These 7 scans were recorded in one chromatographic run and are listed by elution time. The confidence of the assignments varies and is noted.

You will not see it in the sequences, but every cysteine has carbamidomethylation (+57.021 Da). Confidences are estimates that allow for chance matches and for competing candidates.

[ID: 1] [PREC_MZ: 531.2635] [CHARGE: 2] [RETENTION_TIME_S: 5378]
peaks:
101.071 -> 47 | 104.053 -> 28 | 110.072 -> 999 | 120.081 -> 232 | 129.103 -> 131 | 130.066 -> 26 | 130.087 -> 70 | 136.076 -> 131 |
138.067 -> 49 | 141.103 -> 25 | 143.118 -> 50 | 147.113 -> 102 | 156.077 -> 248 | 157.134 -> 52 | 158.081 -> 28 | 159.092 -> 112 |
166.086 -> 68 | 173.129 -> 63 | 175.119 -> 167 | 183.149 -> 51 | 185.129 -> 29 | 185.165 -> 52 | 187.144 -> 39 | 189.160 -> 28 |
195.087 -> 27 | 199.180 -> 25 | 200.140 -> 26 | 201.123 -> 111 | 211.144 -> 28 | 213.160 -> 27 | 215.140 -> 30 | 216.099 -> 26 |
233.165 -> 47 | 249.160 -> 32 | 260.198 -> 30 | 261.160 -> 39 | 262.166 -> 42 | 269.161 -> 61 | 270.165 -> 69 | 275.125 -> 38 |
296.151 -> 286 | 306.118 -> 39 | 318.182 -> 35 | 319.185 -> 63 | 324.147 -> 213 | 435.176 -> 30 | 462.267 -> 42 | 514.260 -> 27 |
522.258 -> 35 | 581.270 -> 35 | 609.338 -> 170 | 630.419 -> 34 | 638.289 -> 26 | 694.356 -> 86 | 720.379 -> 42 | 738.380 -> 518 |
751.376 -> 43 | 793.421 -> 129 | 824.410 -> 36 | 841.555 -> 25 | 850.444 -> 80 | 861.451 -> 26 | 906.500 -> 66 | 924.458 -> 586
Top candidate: HWEFSSLR, 0.99
Molecular formula: C49H68N14O13; Calculated monoisotopic mass: 1060.5090 Da; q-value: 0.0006
Annotated peaks: 110.072 H immonium; 120.081 F immonium; 159.092 W immonium; 173.129 int. SL-CO; 175.119 y1; 201.123 int. SL; 296.151 a2; 324.147 b2; 435.176 b3-H2O; 462.267 y4; 522.258 precursor-H2O^2; 609.338 y5; 738.380 y6; 924.458 y7

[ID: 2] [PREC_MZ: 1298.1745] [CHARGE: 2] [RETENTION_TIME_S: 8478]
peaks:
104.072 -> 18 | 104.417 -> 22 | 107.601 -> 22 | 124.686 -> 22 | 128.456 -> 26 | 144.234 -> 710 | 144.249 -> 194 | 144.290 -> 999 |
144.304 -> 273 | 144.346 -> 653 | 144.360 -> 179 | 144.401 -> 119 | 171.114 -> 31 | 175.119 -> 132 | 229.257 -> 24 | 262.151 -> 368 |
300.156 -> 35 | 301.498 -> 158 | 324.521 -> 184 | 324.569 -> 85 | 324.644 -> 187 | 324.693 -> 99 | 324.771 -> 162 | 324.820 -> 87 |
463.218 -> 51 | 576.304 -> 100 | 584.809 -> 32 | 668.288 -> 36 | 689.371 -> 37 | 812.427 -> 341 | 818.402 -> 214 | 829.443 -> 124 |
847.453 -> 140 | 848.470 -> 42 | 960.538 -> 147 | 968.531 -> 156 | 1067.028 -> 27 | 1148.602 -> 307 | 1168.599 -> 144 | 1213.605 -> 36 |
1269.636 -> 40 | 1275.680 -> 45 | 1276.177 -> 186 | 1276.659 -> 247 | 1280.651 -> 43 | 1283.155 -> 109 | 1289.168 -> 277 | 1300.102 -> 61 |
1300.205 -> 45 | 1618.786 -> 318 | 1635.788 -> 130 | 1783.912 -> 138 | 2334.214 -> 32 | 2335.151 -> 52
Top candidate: AVEYLLTGIPGSPEAERPPVQESR, 0.90
Molecular formula: C114H183N31O38; Calculated monoisotopic mass: 2594.3340 Da; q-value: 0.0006; Source protein: UV excision repair protein RAD23 (RAD23A, A0A8V0XK64); Taxon: Gallus gallus
Annotated peaks: 171.114 b2; 175.119 y1; 262.151 y2; 300.156 b3; 463.218 b4; 576.304 b5; 812.427 y7; 818.402 y15^2; 829.443 b8-H2O; 847.453 b8; 960.538 b9; 968.531 y8; 1148.602 y21^2; 1168.599 y10; 1289.168 precursor-H2O^2; 1618.786 y15-NH3; 1635.788 y15; 1783.912 b17; 2334.214 b22

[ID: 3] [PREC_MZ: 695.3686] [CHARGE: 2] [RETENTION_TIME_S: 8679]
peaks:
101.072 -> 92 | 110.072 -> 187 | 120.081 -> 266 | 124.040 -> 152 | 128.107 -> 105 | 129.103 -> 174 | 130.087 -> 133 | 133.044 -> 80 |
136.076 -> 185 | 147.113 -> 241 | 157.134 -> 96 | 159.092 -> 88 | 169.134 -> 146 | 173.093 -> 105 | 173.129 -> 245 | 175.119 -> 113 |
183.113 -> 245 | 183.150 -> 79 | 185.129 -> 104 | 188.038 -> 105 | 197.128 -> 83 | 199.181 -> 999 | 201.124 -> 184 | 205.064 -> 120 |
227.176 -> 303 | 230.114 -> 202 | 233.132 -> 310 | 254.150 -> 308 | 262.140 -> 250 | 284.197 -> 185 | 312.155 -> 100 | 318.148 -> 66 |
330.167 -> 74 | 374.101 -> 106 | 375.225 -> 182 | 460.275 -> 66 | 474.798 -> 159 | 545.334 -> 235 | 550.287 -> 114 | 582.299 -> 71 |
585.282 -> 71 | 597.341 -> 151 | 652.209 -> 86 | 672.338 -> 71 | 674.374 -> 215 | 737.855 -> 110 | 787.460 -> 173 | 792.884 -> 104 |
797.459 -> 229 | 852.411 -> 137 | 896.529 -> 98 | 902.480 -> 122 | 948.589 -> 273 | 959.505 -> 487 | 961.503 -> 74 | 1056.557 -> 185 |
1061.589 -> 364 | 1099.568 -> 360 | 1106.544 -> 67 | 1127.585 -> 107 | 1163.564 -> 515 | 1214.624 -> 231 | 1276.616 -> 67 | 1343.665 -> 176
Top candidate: LLGM[Oxidation]GDIEGLIDK, 0.99
Molecular formula: C60H104N14O21S; Calculated monoisotopic mass: 1388.7221 Da; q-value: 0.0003
Annotated peaks: 129.103 y1-H2O; 130.087 y1-NH3; 147.113 y1; 199.181 a2; 227.176 b2; 262.140 y2; 284.197 b3; 318.148 int. LGM[Oxidation]; 375.225 y3; 545.334 y5; 674.374 y6; 787.460 y7; 902.480 y8; 959.505 y9; 1099.568 y11-CH4SO; 1106.544 y10; 1163.564 y11

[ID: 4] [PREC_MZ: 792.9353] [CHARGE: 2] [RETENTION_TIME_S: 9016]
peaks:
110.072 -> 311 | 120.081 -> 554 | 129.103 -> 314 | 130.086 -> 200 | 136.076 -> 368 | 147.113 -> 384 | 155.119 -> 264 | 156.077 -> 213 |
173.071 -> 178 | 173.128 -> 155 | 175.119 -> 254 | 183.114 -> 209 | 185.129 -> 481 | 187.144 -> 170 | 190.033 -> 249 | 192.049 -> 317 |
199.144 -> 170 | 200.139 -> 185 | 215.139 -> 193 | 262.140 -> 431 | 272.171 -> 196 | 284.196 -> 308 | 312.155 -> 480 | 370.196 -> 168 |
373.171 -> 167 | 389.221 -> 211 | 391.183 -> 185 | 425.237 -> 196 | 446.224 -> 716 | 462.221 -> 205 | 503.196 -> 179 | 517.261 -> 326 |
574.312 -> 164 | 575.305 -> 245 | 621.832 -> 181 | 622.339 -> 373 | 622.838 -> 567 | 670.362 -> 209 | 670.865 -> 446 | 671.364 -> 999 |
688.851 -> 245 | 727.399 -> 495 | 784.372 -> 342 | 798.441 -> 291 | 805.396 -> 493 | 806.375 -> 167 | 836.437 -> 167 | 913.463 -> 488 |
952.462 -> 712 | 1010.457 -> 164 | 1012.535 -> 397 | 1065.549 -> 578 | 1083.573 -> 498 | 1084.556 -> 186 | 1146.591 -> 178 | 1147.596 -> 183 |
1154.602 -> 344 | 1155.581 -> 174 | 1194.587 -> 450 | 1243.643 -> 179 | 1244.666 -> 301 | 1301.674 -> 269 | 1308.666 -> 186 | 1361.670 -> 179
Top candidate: LAVFAAVDAPIAPSDK, 0.99
Molecular formula: C73H117N17O22; Calculated monoisotopic mass: 1583.8559 Da; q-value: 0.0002; Source protein: Presequence protease, mitochondrial (PITRM1, A0A8V0XRX1); Taxon: Gallus gallus
Annotated peaks: 120.081 F immonium; 129.103 y1-H2O; 130.086 y1-NH3; 147.113 y1; 185.129 b2; 262.140 y2; 284.196 b3; 389.221 int. AVFA; 446.224 y4; 517.261 y5; 727.399 y7; 798.441 y8; 913.463 y9; 1012.535 y10; 1065.549 y11-H2O; 1083.573 y11; 1154.602 y12; 1301.674 y13

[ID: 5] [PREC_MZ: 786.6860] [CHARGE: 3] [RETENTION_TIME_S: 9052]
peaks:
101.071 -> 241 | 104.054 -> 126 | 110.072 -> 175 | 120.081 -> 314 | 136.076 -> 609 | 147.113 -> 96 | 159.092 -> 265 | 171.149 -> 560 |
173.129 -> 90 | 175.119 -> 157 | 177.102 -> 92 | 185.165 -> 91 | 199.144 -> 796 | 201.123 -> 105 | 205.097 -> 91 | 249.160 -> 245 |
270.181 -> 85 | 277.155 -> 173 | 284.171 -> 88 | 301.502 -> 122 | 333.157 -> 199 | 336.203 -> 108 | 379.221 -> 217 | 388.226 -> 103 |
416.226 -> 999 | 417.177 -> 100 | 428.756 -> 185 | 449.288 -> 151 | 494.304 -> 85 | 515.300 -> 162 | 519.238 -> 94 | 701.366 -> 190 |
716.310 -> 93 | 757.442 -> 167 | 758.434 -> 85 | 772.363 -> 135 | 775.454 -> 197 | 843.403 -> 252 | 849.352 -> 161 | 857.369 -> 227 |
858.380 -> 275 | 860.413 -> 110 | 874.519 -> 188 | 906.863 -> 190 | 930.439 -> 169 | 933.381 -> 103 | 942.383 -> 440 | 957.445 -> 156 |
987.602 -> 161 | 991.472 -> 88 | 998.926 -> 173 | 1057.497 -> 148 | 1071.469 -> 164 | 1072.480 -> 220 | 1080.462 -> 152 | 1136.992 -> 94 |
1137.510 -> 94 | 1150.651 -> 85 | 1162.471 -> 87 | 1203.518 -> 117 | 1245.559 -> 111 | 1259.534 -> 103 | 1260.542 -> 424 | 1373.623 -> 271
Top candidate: GFQWVTGDTGTDYDNWVPSGR, 0.90
Molecular formula: C105H144N28O35; Calculated monoisotopic mass: 2357.0349 Da; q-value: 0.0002; Source protein: Thrombomodulin (THBD, A0A8V0Z4G6); Taxon: Gallus gallus
Annotated peaks: 101.071 Q immonium; 120.081 F immonium; 136.076 Y immonium; 159.092 W immonium; 175.119 y1; 177.102 a2; 205.097 b2; 333.157 b3; 416.226 y4; 515.300 y5; 519.238 b4; 701.366 y6; 930.439 y8
Likely interfering peptide: VHVLPQTVLYIADAETFSGHEECHEHK (4+, m/z 787.38): 147.113 y1; 284.171 y2; 336.203 b3; 449.288 b4; 874.519 b8; 987.602 b9; 1162.471 y9

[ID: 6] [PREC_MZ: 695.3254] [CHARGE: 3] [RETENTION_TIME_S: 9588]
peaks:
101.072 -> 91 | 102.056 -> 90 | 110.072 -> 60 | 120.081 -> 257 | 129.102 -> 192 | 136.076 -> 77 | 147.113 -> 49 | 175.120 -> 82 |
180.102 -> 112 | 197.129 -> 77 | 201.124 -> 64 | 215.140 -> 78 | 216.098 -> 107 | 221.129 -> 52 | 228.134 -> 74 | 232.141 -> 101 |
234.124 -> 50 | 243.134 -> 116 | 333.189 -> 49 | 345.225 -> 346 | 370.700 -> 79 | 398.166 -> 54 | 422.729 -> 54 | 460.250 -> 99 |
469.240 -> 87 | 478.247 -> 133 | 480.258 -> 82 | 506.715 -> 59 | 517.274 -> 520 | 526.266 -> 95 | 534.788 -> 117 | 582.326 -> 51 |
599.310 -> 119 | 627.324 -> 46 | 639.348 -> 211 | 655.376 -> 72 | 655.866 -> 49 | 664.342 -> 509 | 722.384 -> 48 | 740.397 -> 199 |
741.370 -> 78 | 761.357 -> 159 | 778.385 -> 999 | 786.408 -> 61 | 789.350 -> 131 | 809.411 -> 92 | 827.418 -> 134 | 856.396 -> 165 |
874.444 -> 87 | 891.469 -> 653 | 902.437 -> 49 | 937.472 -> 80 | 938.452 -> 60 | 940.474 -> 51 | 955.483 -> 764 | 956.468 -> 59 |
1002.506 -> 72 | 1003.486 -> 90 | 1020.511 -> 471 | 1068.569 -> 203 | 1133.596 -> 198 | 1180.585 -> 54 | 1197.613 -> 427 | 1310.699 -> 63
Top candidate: LMM[Oxidation]DGHEVTVVDNFFTGR, 0.65; or LM[Oxidation]MDGHEVTVVDNFFTGR, 0.25
Annotated peaks (best match): 102.056 E immonium; 110.072 H immonium; 120.081 F immonium; 175.120 y1; 232.141 y2; 333.189 y3; 480.258 y4; 506.715 b9-H2O^2; 627.324 y5; 741.370 y6; 856.396 y7

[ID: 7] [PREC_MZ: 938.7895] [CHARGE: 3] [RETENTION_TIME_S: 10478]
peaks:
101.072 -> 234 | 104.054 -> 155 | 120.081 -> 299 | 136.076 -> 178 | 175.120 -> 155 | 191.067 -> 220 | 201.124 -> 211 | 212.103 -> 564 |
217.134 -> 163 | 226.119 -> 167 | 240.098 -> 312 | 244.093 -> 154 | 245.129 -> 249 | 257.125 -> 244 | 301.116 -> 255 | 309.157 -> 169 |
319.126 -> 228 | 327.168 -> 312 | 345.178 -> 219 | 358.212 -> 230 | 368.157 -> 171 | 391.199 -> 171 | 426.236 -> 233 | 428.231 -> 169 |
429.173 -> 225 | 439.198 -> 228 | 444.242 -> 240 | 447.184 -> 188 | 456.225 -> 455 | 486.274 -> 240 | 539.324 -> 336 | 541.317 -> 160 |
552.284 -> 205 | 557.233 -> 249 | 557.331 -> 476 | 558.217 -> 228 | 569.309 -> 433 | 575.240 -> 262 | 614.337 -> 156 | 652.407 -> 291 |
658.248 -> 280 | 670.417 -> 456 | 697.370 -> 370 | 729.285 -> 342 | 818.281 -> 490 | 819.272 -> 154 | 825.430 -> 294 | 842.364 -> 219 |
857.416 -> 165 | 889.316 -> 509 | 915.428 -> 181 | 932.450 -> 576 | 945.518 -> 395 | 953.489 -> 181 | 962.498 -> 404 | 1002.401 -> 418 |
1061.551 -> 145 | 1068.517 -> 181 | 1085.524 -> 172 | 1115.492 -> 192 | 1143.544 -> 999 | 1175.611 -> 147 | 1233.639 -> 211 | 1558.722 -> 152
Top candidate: GTSVVLICPQDGMEAIPNPFIQQQDG, 0.90
Molecular formula: C121H192N32O41S2; Calculated monoisotopic mass: 2813.3364 Da; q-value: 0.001
Annotated peaks: 101.072 Q immonium; 104.054 M immonium; 120.081 F immonium; 191.067 y2; 301.116 y3-H2O; 309.157 int. PNP; 319.126 y3; 327.168 b4-H2O; 345.178 b4; 358.212 int. PFI; 426.236 b5-H2O; 429.173 y4-H2O; 444.242 b5; 447.184 y4; 456.225 int. PNPF; 486.274 int. VLIC; 539.324 b6-H2O; 557.233 y5-H2O; 557.331 b6; 558.217 y5-NH3; 569.309 int. PNPFI; 575.240 y5; 652.407 b7-H2O; 658.248 int. PQDGME; 670.417 b7; 697.370 int. PNPFIQ; 915.428 y8-NH3; 932.450 y8; 1143.544 y10; 1558.722 b15

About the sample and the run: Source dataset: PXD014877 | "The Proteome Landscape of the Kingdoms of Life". Automated in-StageTip (PreOmics iST) lysis, reduction and alkylation at 95 °C, trypsin/LysC digestion; eukaryotic peptides fractionated into 8 high-pH reversed-phase fractions; nanoLC on uPAC micropillar columns, label-free DDA on Q Exactive HF-X. Recorded for this sample: organism: Gallus gallus; fraction: high-pH fraction 7. The protease here was trypsin. Fragment ions were generated by HCD.